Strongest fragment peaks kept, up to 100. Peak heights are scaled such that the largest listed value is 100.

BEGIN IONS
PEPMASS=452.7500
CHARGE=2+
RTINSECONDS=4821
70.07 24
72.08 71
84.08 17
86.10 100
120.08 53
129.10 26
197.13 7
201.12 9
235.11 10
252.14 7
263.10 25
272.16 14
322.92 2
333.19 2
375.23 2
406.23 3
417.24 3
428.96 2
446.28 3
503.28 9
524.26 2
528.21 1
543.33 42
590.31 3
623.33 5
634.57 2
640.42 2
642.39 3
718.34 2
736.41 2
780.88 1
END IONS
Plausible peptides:
* FDVPASLR	99%
PTMs: none; Precursor error: +4.5 ppm; Matched intensity: 80%; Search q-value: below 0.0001; Observed mass: 903.485 Da
Peak identities: immonium P at 70.07; immonium V at 72.08; immonium L/I at 86.10; immonium F at 120.08; internal-VP at 197.13; internal-SL at 201.12; a2 at 235.11; b2 at 263.10; y5^2 at 272.16; y3 at 375.23; y4 at 446.28; y5 at 543.33; y6 at 642.39

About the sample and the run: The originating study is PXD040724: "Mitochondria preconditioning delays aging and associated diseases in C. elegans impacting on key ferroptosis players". Species of origin: Caenorhabditis elegans. The study asks whether mild iron depletion, through frataxin silencing or the iron chelator bipyridine, protects C. elegans against hypoxia-, age- and proteotoxicity-induced neuromuscular decline, possibly by counteracting ferroptosis. Proteomics of worm lysates was used to examine the mechanism. Conditions of this sample: material: whole worms; extract: tryptic digest of worm lysate. The proteins underwent trypsin digestion. Data acquired on Q Exactive.